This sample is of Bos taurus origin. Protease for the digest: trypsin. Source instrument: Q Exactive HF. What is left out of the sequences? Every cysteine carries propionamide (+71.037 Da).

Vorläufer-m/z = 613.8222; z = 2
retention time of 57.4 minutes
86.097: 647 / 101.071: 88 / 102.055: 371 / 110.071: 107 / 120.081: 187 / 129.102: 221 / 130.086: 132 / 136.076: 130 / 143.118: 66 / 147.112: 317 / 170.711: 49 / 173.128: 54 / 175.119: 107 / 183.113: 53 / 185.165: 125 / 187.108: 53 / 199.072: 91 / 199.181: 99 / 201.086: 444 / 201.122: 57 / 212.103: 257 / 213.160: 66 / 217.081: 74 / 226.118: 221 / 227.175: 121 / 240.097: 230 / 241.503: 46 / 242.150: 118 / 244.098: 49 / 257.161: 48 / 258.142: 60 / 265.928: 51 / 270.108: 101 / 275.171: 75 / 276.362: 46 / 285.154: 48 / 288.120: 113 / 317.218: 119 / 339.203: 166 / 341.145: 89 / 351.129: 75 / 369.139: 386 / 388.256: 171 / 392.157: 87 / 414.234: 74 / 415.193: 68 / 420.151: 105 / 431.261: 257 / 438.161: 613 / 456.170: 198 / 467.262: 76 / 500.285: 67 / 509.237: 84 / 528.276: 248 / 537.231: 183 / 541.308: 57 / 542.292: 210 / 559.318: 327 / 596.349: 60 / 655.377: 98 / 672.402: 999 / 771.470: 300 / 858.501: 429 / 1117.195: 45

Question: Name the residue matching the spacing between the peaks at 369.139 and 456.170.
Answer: Delta = 87.031; match: serine (S) (residue mass 87.032).

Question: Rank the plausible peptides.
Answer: (pyro)-QGAESVLQNGLK, confident

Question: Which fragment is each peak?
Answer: 147.11: y1 +K, 317.22: y3 +GL, 431.26: y4 +N, 559.32: y5 +Q, 672.40: y6 +L, 771.47: y7 +V, 858.50: y8 +S, 240.10: b3 +(pyro)-QGA, 369.14: b4 +E, 456.17: b5 +S, 129.10: y1-H2O, 130.09: y1-NH3, 414.23: y4-NH3, 542.29: y5-NH3, 655.38: y6-NH3, 351.13: b4-H2O, 438.16: b5-H2O, 537.23: b6-H2O, 212.10: a3, 341.15: a4, 185.17: int. VL-CO, 187.11: int. SV, 199.07: int. ES-H2O, 201.09: int. AE, 213.16: int. VL, 217.08: int. ES, 242.15: int. LQ, 270.11: int. AES-H2O, 285.15: int. NGL, 288.12: int. AES, 86.10: imm(L/I), 101.07: imm(Q), 102.06: imm(E)

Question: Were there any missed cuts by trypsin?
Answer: Zero missed sites.